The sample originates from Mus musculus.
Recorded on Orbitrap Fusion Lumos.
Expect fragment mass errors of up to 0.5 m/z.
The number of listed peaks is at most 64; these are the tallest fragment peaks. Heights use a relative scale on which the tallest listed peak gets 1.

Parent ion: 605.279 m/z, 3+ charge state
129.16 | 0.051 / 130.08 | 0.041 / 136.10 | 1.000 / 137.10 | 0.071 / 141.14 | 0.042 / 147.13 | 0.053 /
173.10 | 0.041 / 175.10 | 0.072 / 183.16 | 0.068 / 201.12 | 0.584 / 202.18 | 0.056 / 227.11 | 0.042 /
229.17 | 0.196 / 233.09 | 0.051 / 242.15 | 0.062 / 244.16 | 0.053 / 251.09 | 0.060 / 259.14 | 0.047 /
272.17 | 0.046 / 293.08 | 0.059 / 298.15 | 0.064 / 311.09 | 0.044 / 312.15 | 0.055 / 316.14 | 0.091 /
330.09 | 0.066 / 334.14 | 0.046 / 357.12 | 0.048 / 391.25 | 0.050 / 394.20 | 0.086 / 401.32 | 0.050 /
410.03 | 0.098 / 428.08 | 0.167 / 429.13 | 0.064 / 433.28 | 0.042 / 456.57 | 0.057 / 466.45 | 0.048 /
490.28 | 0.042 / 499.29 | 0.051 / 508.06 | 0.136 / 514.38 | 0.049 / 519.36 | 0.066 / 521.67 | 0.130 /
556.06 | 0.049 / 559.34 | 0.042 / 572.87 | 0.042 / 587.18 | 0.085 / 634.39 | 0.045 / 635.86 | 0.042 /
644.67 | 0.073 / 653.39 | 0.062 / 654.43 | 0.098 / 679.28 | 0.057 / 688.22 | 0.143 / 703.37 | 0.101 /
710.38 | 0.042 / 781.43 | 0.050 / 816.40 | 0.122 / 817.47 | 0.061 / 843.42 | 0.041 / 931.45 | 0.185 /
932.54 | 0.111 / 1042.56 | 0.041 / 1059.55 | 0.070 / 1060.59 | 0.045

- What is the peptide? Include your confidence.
  1. DLLSDLQDIS[Phospho]DSERK | 0.90
2. DLLSDLQDISDS[Phospho]ERK | 0.10
Positional isomers that this scan does not fully resolve.

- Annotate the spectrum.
  129.16: y1-H2O; 147.13: y1; 201.12: a2; 229.17: b2; 466.45: y8-H3PO4^2; 519.36: y4; 587.18: y10-H3PO4^2; 634.39: y5; 635.86: y10^2; 688.22: y12-H3PO4^2; 703.37: y6-H3PO4; 816.40: y7-H3PO4; 817.47: y7-H3PO4 13C; 931.45: y8-H3PO4; 932.54: y8-H3PO4 13C; 1059.55: y9-H3PO4; 1060.59: y9-H3PO4 13C

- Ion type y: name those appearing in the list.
  y1, y4, y5 and y10.

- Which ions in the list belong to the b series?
  b2.

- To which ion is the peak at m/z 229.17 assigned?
  At m/z 229.17 the ion is b2, which denotes the first 2 residues (DL), charge 1+.

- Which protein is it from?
  Cyclin-dependent kinase 11B (Cdk11b, P24788), residues 261 to 275.